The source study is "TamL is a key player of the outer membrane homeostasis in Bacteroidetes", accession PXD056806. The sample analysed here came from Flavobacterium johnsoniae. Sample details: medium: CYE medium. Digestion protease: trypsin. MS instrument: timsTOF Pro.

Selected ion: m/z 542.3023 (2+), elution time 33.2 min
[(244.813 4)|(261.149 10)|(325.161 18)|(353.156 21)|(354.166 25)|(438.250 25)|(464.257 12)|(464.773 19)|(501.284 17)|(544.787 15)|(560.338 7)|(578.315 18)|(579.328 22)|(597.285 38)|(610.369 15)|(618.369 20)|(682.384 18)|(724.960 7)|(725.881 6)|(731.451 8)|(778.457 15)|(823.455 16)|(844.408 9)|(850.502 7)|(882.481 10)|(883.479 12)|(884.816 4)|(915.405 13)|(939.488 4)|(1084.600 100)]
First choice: GGTHIMILNK
Confidence in the match: strong
Other candidates: none
Modifications: none | Calculated monoisotopic mass: 1082.5906 Da | Matched intensity: 20% | Cleavages seen: 4 of 9 | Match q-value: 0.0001 | Observed mass: 1082.590 Da | Order not fixed by the main ion series: G1-H4, N9-K10
Peaks accounted for: b6+ = 597.285; b4+ = 353.156; y5+ = 618.369; b8+ = 823.455; y6+ = 731.451